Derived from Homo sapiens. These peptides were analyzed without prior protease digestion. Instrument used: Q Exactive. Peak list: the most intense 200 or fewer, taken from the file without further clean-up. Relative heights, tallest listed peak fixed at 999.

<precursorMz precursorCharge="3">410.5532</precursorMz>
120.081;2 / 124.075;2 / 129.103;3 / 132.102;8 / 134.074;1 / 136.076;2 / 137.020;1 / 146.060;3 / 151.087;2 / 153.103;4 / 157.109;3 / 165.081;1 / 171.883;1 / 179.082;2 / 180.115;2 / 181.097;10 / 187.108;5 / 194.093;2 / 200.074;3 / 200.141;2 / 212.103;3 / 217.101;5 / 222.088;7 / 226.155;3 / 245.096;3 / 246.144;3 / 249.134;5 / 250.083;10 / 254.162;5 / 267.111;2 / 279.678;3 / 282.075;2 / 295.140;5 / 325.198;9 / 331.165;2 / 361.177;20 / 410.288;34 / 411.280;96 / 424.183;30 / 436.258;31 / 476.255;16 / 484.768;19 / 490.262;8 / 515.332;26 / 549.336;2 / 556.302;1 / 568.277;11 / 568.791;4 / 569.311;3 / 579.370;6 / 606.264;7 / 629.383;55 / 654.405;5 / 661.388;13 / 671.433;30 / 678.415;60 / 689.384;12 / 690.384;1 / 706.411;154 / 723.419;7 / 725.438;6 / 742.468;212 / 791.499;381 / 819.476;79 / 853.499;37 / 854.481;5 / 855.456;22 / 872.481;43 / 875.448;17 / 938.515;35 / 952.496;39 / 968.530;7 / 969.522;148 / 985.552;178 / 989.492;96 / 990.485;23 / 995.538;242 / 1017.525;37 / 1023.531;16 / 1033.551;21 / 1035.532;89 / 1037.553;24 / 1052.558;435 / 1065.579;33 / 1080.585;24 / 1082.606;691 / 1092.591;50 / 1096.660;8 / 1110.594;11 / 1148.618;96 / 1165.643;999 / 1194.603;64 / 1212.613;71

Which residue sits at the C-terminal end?
Leucine or isoleucine [L/I].

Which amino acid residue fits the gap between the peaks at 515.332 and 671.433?
Gap: 156.101 | Match: arginine (R) | Residue mass: 156.101

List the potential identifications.
M[+15.9949]PNEARLRNL [almost certain, 99%]

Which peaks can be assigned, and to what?
- 132.102: y1
- 181.097: b2-CH4SO
- 217.101: a2
- 245.096: b2
- 246.144: y2
- 295.140: b3-CH4SO
- 424.183: b4-CH4SO
- 436.258: y7++
- 484.768: y8-NH3++
- 515.332: y4
- 654.405: y5-NH3
- 671.433: y5
- 725.438: y6-NH3
- 742.468: y6
- 853.499: y7-H2O
- 854.481: y7-NH3
- 968.530: y8-NH3
- 985.552: y8
- 1065.579: y9-NH3
- 1082.606: y9

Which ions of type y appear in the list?
y1, y2, y4, y5, y6, y7, y8 and y9.

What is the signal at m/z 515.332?
The peak at m/z 515.332 is the ion y4, which here means the last 4 residues (LRNL), charge 1+.

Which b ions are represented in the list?
b2.